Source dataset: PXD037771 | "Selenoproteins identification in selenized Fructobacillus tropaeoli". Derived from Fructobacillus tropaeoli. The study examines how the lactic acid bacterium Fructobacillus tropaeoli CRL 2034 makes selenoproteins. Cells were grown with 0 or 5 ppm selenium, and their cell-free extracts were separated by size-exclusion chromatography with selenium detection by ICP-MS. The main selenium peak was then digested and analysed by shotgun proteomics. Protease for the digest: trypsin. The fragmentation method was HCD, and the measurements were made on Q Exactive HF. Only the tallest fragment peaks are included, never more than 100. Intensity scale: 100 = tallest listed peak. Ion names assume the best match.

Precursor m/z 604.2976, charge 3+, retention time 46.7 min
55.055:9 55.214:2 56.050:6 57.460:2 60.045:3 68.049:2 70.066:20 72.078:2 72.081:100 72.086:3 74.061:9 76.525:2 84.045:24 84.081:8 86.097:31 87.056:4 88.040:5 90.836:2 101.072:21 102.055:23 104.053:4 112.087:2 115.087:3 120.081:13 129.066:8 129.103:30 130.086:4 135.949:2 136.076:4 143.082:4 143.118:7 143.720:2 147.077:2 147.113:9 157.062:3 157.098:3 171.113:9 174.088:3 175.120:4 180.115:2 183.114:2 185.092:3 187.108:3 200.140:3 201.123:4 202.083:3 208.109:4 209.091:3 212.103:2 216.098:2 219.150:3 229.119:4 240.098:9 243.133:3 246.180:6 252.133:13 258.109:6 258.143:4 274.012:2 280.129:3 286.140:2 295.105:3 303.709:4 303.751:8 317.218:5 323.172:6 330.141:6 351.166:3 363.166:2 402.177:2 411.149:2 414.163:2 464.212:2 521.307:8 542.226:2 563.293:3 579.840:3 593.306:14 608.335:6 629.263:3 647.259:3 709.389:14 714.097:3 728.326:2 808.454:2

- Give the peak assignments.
  immonium S at 60.045, immonium V at 72.081, y1++ at 74.061, immonium E-H2O at 84.045, immonium K-NH3 at 84.081, a1 at 87.056, immonium Q at 101.072, immonium E at 102.055, immonium F at 120.081, y1-H2O at 129.103, y1-NH3 at 130.086, y1 at 147.113, a2 at 174.088, b2 at 202.083, y2 at 246.180, y3 at 317.218, b3 at 330.141, SGFA internal at 363.166, b4-NH3 at 414.163, y5 at 521.307, b5-H2O at 542.226, y6 at 608.335, b6-H2O at 629.263, b6 at 647.259, y7 at 709.389, b7-H2O at 728.326, y8 at 808.454

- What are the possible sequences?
  NSQTESVEQVTSGFAVK
Confidence: high